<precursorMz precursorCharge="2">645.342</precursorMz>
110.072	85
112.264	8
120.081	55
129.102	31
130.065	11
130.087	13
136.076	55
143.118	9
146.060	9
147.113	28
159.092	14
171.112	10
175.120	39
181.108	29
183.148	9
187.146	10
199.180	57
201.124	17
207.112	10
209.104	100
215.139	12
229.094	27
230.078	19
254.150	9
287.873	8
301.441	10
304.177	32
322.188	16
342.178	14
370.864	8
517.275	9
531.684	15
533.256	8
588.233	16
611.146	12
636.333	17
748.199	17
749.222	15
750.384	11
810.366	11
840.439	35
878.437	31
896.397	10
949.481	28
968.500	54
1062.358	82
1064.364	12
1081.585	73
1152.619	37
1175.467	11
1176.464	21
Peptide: HALQGFFNSLR
Confidence in the match: 99%
Modifications: none; Formula: C59H88N18O15; Share of listed intensity explained: 46%; Bond coverage: 5 of 10; Precursor neutral mass: 1288.669 Da
Fragment assignments:
209.104 b2
110.072 imm(H)
1081.585 y9
120.081 imm(F)
968.500 y8
175.120 y1
1152.619 y10
840.439 y7
304.177 b3-H2O
181.108 a2
636.333 prec-H2O^2+
201.124 internal SL
322.188 b3
Likely co-fragmented peptide: NNLAGAEELFGR (2+), giving b2 229.094, b3 342.178, y6 750.384, y8 878.437, y9 949.481

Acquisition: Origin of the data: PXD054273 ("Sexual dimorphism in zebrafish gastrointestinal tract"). The analysed material came from Danio rerio. Sample details: material: gastrointestinal tract. Proteolysis was carried out with trypsin. Spectra were acquired by HCD fragmentation; the instrument was Q Exactive HF.